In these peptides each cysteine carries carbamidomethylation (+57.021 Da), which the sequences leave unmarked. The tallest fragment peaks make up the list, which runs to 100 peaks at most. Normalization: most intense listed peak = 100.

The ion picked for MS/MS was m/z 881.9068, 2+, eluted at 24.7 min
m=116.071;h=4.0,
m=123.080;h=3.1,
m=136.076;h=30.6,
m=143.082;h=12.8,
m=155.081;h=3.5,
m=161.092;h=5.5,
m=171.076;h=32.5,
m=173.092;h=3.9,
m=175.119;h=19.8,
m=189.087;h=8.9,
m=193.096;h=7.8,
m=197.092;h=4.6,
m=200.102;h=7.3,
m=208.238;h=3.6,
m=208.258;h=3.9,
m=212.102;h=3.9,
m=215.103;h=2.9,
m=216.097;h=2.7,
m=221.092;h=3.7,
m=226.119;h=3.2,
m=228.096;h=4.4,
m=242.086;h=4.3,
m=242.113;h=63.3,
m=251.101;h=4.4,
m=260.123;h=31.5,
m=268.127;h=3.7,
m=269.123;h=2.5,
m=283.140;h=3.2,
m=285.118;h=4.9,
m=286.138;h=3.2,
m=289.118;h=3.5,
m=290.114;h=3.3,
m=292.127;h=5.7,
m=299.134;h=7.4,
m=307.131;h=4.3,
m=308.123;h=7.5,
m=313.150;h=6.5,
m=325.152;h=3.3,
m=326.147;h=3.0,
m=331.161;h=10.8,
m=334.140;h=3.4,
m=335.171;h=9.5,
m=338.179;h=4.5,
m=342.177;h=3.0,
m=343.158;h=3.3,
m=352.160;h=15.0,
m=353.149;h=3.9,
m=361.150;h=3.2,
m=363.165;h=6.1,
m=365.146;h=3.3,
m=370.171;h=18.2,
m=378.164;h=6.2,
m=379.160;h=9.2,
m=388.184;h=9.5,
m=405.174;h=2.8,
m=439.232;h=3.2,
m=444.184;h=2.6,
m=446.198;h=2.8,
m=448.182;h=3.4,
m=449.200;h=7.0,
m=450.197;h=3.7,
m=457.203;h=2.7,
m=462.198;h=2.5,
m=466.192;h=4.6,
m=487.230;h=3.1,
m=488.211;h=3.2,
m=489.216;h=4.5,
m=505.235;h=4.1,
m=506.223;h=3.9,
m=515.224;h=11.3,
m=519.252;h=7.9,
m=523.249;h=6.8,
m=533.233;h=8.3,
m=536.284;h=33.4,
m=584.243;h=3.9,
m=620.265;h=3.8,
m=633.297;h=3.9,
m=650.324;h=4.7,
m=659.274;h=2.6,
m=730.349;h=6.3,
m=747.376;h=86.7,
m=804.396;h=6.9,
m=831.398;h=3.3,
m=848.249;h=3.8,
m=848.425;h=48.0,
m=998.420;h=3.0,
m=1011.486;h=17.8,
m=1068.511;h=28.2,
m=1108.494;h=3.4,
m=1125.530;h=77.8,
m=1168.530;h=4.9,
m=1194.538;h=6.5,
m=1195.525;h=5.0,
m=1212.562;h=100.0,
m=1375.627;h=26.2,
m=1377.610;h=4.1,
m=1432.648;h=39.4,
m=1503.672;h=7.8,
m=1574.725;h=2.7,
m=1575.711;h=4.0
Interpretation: STAAGYSGGYTPNPTYR (prob. 99%)
Molecular formula: C77H111N21O27; Calculated mass: 1761.7958 Da; Mass error: +1.8 ppm; Bonds covered: 15 of 16; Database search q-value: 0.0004
Assigned peaks: y1 175.119, y2 338.179, y3 439.232, y4 536.284, y5 650.324, y6 747.376, y7 848.425, y8 1011.486, y9 1068.511, y10 1125.530, y11 1212.562, y12 1375.627, y13 1432.648, y14 1503.672, y15 1574.725, b2 189.087, b3 260.123, b4 331.161, b5 388.184, y4-NH3 519.252, y5-NH3 633.297, y6-NH3 730.349, y7-NH3 831.398, y10-NH3 1108.494, y11-NH3 1195.525, b2-H2O 171.076, b3-H2O 242.113, b4-H2O 313.150, b5-H2O 370.171, b6-H2O 533.233, b7-H2O 620.265, b11-H2O 998.420, a2 161.092, internal-AA 143.082, internal-TA-H2O 155.081, internal-TA 173.092, internal-GY-CO 193.096, internal-AAG 200.102, internal-PN 212.102, internal-GY 221.092, internal-YS 251.101, internal-GYS-H2O 290.114, internal-AGY 292.127, internal-GYS 308.123, internal-AAGY 363.165, internal-GYSG 365.146, internal-AGYS 379.160, Y immonium 136.076

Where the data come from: The proteins underwent trypsin digestion. Peptides were fragmented with HCD and the spectra were recorded on Q Exactive.